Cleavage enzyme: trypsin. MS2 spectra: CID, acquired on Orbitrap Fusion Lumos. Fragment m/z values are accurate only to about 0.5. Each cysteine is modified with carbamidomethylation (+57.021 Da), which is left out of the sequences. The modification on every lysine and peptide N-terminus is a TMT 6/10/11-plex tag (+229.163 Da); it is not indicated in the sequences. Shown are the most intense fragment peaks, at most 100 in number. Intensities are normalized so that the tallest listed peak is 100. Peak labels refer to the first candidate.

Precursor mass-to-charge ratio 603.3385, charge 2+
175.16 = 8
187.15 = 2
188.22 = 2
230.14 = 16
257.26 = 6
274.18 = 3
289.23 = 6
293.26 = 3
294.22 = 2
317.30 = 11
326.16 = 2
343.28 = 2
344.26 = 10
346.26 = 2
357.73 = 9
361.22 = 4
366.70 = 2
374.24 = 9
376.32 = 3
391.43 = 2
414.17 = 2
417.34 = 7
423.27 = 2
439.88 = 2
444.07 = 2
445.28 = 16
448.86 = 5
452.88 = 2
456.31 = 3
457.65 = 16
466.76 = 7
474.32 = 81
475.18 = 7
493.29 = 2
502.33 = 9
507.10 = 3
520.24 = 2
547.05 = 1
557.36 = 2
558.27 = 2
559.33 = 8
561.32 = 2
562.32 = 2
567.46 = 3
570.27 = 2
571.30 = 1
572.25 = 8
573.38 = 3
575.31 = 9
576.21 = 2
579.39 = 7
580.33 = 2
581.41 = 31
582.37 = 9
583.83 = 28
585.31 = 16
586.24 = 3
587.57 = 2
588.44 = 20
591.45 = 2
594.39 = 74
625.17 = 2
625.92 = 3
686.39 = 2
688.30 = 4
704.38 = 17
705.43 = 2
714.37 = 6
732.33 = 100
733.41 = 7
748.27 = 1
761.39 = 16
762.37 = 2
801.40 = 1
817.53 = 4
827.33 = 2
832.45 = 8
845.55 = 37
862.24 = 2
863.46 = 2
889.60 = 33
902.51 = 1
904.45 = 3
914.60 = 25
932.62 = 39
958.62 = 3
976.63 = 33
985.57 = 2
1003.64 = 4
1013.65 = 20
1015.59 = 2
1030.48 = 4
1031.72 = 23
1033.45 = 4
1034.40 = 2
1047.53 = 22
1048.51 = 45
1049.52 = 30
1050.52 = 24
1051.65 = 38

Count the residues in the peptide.
Length: 10 residues.

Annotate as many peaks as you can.
175.16,y1
274.18,y2
361.22,y3
474.32,y4
704.38,y6
761.39,y7
832.45,y8
889.60,y9
317.30,b1
374.24,b2
445.28,b3
502.33,b4
732.33,b6
845.55,b7
932.62,b8
1031.72,b9
257.26,y2-NH3
343.28,y3-H2O
456.31,y4-H2O
714.37,b6-H2O
914.60,b8-H2O
1013.65,b9-H2O
289.23,a1
417.34,a3
575.31,a5
817.53,a7
1003.64,a9
585.31,b5-H2O or y5-H2O
594.39,precursor-H2O++
475.18,y4 13C
705.43,y6 13C
733.41,b6 13C
762.37,y7 13C

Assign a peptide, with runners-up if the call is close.
SGAGTELSVR [99%]

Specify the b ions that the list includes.
b1, b2, b3, b4, b6, b7, b8 and b9.